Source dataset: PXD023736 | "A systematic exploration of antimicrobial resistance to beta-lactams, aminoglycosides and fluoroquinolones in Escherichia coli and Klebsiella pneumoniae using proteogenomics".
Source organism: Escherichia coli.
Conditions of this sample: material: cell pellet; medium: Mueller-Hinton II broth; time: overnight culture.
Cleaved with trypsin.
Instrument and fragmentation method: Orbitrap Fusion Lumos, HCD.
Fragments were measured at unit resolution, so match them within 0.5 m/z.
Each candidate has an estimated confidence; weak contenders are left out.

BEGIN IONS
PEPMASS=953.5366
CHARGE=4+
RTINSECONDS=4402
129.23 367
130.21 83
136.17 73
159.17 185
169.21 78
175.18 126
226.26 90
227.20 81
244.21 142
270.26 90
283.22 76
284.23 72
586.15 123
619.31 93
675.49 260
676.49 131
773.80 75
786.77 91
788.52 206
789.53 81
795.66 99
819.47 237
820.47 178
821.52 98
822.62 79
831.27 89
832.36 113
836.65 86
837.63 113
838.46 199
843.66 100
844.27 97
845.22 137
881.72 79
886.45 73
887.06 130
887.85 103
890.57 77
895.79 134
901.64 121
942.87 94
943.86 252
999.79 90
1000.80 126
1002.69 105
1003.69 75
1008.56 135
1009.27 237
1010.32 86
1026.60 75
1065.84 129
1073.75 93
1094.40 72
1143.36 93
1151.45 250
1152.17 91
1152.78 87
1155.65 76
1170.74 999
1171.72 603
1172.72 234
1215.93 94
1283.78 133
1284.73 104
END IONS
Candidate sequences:
1. WGASDVHFVRPVHTVTLLLGDKVIPATILGIQSDR (0.90)
Elemental formula: C174H280N48O48
Calculated monoisotopic mass: 3810.0945 Da
Intensity explained: 46%
Bond coverage: 14 of 34
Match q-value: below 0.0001
Protein match: Glycine--tRNA ligase beta subunit (glyS, P67031)
Observed mass: 3810.117 Da
Order not shown by the fragments: W1-G2, A3-R10, P11-T14, L17-D21, K22-V23, G30-D34
Peaks accounted for: 159.17 -> immonium W, 175.18 -> y1, 226.26 -> b2-H2O, 244.21 -> b2, 586.15 -> y11++, 675.49 -> y6, 788.52 -> y7, 789.53 -> y7 M+1, 795.66 -> b14++, 845.22 -> b15++, 895.79 -> b16++, 901.64 -> y8, 999.79 -> b18-H2O++, 1002.69 -> y9, 1003.69 -> y9 M+1, 1073.75 -> y10, 1151.45 -> b21++, 1155.65 -> b10, 1170.74 -> y11, 1171.72 -> y11 M+1, 1283.78 -> y12, 1284.73 -> y12 M+1